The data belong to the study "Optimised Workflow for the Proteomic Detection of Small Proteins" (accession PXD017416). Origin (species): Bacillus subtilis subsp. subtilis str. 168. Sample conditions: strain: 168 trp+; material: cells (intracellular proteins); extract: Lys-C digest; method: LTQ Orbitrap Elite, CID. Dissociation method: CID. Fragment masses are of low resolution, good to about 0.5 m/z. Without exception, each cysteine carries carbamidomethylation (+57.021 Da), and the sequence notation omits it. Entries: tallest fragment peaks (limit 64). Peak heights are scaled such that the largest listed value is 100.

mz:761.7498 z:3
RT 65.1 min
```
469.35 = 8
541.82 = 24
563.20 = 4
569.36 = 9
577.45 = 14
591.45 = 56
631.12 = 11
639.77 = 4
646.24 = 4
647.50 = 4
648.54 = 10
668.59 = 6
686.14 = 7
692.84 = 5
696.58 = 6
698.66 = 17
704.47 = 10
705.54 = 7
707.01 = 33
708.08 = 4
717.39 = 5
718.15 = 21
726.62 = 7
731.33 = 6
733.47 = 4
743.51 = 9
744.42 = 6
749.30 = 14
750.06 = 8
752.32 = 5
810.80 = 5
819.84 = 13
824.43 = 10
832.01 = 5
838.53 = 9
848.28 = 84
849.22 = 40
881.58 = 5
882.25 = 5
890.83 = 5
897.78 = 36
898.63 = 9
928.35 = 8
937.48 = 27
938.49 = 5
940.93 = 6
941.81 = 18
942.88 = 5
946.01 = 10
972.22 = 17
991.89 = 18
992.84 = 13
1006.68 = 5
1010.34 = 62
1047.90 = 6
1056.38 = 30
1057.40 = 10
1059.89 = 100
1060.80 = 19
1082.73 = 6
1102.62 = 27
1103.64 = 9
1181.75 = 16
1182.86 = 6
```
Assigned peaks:
b10++	541.82
b11++	591.45
b12++	639.77
b13++	668.59
b14++	718.15
b8+	824.43
b16++	832.01
b17++	881.58
b18++	946.01
b19++	1010.34
b20++	1059.89
b10+	1082.73
y10+	1102.62
y10+ isotope	1103.64
b11+	1181.75
b11+ isotope	1182.86
Interpretation: AGIERALLEEVPGVVEVEQVF
Confidence: very likely
Close rivals: n/a
Mods: none; Calculated monoisotopic mass: 2282.2158 Da; Share of listed intensity explained: 37%; Bond coverage: 11 of 20; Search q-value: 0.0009; Observed mass: 2282.228 Da; Order not shown by the fragments: A1-L8, V15-E16